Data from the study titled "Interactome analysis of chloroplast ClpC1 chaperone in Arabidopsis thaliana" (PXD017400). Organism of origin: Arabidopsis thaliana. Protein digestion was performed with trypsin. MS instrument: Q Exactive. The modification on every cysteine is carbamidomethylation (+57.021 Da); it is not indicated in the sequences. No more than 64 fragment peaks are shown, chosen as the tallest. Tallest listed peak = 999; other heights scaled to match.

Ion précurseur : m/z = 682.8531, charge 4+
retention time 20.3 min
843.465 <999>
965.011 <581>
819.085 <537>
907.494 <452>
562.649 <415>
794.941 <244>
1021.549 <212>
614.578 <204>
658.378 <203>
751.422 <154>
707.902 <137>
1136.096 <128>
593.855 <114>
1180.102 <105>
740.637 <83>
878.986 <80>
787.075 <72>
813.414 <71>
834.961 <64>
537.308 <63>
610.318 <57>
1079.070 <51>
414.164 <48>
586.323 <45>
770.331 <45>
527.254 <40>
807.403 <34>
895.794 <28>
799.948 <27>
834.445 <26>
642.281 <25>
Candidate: SSVPSNN(+0.98)IDGAPSSVELSKNRVAVGSR
Certainty: 70%
Other candidates: SSVPSN(+0.98)NIDGAPSSVELSKNRVAVGSR 20%
Localization is not certain.
Neutral mass: 2727.383 Da
Interpreted peaks under the best match: [(537.31, "y10^2"), (562.65, "y16^3"), (586.32, "y17^3"), (593.86, "y11^2"), (658.38, "y12^2"), (707.90, "y13^2"), (751.42, "y14^2"), (794.94, "y15^2"), (819.09, "y24^3"), (834.96, "y16-17^2"), (843.47, "y16^2"), (878.99, "y17^2"), (907.49, "y18^2"), (965.01, "y19^2"), (1021.55, "y20^2"), (1079.07, "y21^2"), (1136.10, "y22^2")]